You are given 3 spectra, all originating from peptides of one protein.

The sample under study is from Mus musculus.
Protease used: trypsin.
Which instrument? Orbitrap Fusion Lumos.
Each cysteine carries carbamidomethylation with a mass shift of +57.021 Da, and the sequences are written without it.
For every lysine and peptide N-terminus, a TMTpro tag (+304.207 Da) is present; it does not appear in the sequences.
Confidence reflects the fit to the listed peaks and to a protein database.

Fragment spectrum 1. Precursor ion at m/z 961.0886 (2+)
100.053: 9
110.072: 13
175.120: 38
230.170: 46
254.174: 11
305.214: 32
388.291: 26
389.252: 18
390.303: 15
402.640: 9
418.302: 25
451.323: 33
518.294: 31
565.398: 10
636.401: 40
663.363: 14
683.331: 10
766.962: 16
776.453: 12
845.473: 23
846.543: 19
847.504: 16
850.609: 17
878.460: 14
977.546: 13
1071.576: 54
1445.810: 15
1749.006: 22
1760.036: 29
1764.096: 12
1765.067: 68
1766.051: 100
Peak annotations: 1071.576 (y9), 175.120 (y1), 305.214 (tag ion), 518.294 (y4), 418.302 (b1), 845.473 (y7), 389.252 (y3), 850.609 (b2), 766.962 (b8²⁺), 390.303 (a1), 683.331 (internal PEVVEE)
Hits:
- LKPEVVEELTR (high)

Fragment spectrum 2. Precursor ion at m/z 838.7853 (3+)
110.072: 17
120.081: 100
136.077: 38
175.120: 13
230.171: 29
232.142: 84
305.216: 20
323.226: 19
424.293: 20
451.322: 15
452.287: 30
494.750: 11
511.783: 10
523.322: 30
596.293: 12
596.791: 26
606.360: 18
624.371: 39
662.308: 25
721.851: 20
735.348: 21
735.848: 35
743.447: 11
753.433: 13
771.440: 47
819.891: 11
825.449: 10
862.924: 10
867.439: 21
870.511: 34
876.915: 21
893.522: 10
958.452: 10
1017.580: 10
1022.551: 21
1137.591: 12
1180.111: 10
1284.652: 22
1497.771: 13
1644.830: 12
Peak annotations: 120.081 (immonium F), 232.142 (y2), 771.440 (b4), 624.371 (b3), 870.511 (b5), 523.322 (b2), 452.287 (b1), 1284.652 (y8), 1022.551 (y6), 424.293 (a1), 305.216 (tag ion), 606.360 (b3-H2O), 175.120 (y1), 753.433 (b4-H2O), 1497.771 (y10), 1644.830 (y11), 1137.591 (y7), 743.447 (a4), 511.783 (y6²⁺), 893.522 (y5), 1017.580 (b6)
Hits:
- FATFVFNVFDENKDGR (high)

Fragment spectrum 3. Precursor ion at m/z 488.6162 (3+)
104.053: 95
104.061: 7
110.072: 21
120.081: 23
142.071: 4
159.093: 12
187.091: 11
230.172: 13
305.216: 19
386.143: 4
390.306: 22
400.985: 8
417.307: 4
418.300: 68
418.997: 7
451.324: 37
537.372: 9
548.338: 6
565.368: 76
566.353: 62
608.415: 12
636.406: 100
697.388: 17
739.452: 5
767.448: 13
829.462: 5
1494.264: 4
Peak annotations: 636.406 (b3), 104.053 (immonium M), 565.368 (b2), 418.300 (b1), 566.353 (y2), 451.324 (y1), 120.081 (immonium F), 390.306 (a1), 305.216 (tag ion), 697.388 (y3), 767.448 (b4), 608.415 (a3), 537.372 (a2), 548.338 (y2-H2O), 739.452 (a4)
Hits:
- IFAMMDK (high)

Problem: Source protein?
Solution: Neuronal calcium sensor 1 (Ncs1, Q8BNY6).

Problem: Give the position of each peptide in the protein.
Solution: LKPEVVEELTR (8-18), FATFVFNVFDENKDGR (64-79), IFAMMDK (152-158).

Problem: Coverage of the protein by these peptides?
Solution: The peptides include 34 of the 190 residues of the protein (18%).